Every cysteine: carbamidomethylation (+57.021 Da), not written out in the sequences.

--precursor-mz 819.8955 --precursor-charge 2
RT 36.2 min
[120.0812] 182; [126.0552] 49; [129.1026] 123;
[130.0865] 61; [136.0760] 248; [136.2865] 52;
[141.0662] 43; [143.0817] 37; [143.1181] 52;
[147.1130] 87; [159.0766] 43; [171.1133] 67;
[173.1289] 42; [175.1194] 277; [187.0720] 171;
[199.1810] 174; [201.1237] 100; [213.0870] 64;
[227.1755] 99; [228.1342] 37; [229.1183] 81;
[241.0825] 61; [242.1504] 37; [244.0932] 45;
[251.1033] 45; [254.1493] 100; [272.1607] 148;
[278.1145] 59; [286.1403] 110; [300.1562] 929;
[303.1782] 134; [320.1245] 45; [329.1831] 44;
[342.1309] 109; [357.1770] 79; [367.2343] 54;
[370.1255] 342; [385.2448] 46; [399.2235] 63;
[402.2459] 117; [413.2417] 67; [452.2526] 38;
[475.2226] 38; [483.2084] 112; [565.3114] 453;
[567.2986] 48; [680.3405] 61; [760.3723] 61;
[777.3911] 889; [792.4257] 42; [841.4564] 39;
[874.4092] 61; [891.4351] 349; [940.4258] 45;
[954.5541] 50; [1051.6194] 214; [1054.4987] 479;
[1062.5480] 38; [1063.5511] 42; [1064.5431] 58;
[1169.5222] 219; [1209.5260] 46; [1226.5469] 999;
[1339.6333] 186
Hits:
* ADLLGDYNPDYVQR - 0.99
PTMs: none | Theoretical neutral mass: 1637.7686 Da | Intensity explained: 74% | Cleavages seen: 12 of 13 | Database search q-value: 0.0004 | Neutral mass: 1637.776 Da | Cleavage: one end was not made by the enzyme | Order not shown by the fragments: A1-D2
Marked peaks: 1226.5469: y10; 300.1562: b3; 777.3911: y6; 1054.4987: y8; 565.3114: y4; 891.4351: y7; 175.1194: y1; 136.0760: imm. Y; 1169.5222: y9; 1339.6333: y11; 199.1810: internal LL-CO; 187.0720: b2; 272.1607: a3; 303.1782: y2; 402.2459: y3; 286.1403: internal LGD; 201.1237: internal DL-CO; 227.1755: internal LL; 229.1183: internal DL; 171.1133: internal LG; 413.2417: b4; 213.0870: internal PD; 399.2235: internal DLLG; 680.3405: y5; 874.4092: y7-NH3; 278.1145: internal YN; 143.1181: internal LG-CO; 1209.5260: y10-NH3; 385.2448: a4; 159.0766: a2; 452.2526: b5-H2O; 475.2226: internal PDYV; 228.1342: internal VQ

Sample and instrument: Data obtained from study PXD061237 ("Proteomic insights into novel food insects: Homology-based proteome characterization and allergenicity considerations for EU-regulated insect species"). Sample conditions: material: dried whole insect powder. Cleavage enzyme: trypsin. Acquisition instrument: Q Exactive HF.